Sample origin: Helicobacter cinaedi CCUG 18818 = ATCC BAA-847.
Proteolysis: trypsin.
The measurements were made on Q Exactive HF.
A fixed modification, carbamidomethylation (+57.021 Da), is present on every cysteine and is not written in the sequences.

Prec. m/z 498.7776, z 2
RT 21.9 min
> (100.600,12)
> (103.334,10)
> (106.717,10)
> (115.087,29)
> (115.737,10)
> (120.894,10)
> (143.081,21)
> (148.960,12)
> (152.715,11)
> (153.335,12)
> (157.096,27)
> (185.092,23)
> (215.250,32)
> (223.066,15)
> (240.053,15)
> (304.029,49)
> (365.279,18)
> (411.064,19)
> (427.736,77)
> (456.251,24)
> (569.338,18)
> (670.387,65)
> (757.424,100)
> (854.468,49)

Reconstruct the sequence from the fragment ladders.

The precursor appears at m/z 498.7776 with charge 2+; its neutral mass is 995.541 Da.

y ladder, starting at 19.018 for water plus a proton, read from the C-terminus:
y(n) 456.251: +437.233 = a gap that this step does not resolve
y(n) 569.338: +113.087 = L/I
y(n) 670.387: +101.049 = T
y(n) 757.424: +87.037 = S
y(n) 854.468: +97.044 = P
From the final y ion to the full peptide (MH+): 142.08 = maybe A + A

Combined: [142.08]PSTL[437.233]. These steps give only the mass of each gap. Any L could be I.

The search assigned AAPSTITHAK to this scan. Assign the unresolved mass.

The gap of 142.08 is AA, calculated 142.074.
The gap of 437.233 is THAK, calculated 437.239.
Whole peptide: calculated 995.540 Da, measured 995.541.

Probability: 99%
Annotation: [(456.251, "y4"), (569.338, "y5"), (670.387, "y6"), (757.424, "y7"), (854.468, "y8"), (427.736, "y8 2+"), (143.081, "b2"), (115.087, "a2"), (157.096, "internal-PS-CO"), (185.092, "internal-PS")]